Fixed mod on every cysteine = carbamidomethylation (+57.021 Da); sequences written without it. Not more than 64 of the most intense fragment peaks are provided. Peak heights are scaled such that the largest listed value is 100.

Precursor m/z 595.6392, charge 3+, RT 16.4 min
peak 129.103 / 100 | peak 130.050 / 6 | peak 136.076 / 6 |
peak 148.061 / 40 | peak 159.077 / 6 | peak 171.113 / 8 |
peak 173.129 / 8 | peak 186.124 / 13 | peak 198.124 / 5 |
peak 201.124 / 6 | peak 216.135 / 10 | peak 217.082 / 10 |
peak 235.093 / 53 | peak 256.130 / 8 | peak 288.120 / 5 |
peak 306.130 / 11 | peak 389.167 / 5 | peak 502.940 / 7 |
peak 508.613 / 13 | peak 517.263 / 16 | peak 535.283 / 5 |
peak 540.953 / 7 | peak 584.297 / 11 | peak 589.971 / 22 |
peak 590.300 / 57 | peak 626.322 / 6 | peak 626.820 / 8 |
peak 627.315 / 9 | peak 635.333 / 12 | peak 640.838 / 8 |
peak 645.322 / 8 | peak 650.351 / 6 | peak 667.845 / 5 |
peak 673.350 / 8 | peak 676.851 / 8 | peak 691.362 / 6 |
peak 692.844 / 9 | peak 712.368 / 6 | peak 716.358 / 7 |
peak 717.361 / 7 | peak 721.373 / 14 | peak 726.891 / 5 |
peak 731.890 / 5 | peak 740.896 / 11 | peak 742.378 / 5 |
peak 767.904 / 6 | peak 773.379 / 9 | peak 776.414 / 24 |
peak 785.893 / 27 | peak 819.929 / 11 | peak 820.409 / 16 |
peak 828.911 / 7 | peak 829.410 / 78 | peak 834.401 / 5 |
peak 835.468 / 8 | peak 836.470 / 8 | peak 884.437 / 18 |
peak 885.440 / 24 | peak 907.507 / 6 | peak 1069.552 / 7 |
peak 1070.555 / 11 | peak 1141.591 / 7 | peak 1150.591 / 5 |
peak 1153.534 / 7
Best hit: KSSVDQAGKYSKTVASE
Probability correct: 99%
Chemical formula: C75H125N21O29; Source protein: U3 small nucleolar ribonucleoprotein protein MPP10 (MPHOSPH10, O00566); Position in protein: 601-617; Species: Homo sapiens; Stretches of unproven order: S3-D5, S11-V14
Fragment matches: 130.05 is y1-H2O | 136.08 is imm Y | 148.06 is y1 | 198.12 is b2-H2O | 216.14 is b2 | 217.08 is y2-H2O | 235.09 is y2 | 288.12 is y3-H2O | 306.13 is y3 | 389.17 is internal SSVD | 517.26 is b5 | 535.28 is y10++ | 627.32 is b6-H2O | 645.32 is b6 | 716.36 is b7 | 721.37 is y7 | 773.38 is b8 | 828.91 is y16++ | 884.44 is y8 | 1069.55 is y10

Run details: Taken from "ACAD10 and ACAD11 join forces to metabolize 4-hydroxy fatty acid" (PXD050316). The biological source of the sample is Homo sapiens. Conditions of this sample: material: cell lysate affinity pull-down; extract: anti-HA pull-down. Proteolysis: Glu-C. Acquired on Orbitrap Fusion Lumos with HCD.